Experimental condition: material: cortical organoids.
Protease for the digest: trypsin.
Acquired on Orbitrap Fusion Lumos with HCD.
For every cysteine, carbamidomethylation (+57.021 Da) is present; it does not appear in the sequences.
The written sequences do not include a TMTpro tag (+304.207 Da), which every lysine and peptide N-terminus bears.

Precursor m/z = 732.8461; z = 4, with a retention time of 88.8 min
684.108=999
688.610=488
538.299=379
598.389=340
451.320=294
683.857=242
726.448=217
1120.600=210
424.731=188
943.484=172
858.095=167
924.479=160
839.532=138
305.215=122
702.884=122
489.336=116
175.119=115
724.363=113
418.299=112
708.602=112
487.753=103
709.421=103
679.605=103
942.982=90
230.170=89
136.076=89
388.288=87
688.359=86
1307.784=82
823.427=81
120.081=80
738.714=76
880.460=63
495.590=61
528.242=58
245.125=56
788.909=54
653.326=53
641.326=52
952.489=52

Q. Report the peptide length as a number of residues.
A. 23 residues in total.

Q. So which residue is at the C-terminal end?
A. Arginine, R.

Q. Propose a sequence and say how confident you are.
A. GNRTDGS(ph)IS(ph)GDRQPVTVADYISR
Estimated confidence: 90%
Lower-ranked matches: GNRT(ph)DGSIS(ph)GDRQPVTVADYISR [10%]
The fragments leave the site open.

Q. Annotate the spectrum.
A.
m/z 136.076: immonium Y
m/z 175.119: y1
m/z 245.125: y2-NH3
m/z 305.215: whole tag
m/z 424.731: b5++
m/z 487.753: b7-H3PO4++
m/z 538.299: y4
m/z 653.326: y5
m/z 702.884: y12++
m/z 724.363: y6
m/z 788.909: y14++
m/z 823.427: y7
m/z 924.479: y8
m/z 1120.600: y10

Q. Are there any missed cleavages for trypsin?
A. 2: after R3 and R12.